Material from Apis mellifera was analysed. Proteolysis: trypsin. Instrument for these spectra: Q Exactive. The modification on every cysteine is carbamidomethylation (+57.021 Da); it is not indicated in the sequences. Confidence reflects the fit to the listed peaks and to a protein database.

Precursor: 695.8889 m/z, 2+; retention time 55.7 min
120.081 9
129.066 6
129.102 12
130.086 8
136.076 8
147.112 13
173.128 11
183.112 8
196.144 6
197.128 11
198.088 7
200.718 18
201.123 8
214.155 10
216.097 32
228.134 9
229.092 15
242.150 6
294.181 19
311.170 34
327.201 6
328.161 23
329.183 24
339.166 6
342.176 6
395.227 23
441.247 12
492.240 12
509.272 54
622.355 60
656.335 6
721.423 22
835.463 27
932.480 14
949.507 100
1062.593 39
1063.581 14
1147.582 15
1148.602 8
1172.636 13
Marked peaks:
- 120.081: Imm-F
- 129.102: y1-H2O
- 130.086: y1-NH3
- 147.112: y1
- 173.128: a2
- 183.112: b2-H2O
- 198.088: internal SQ-H2O
- 201.123: b2
- 214.155: internal QI-CO
- 216.097: internal SQ
- 228.134: internal IN
- 229.092: internal NN
- 242.150: internal QI
- 294.181: y2
- 311.170: b3-H2O
- 327.201: internal NVI
- 328.161: internal NNV
- 329.183: b3
- 342.176: internal INN
- 395.227: y3
- 441.247: internal INNV
- 492.240: y4-NH3
- 509.272: y4
- 622.355: y5
- 721.423: y6
- 835.463: y7
- 932.480: y8-NH3
- 949.507: y8
- 1062.593: y9
- 1172.636: y10-H2O
Interpretation: LSQINNVINTFK - confident
Elemental formula: C62H103N17O19
Monoisotopic mass: 1389.7616 Da
Matched intensity: 87%
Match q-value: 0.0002
Protein's organism: Apis mellifera
Measured neutral mass: 1389.763 Da
Order not shown by the fragments: L1-S2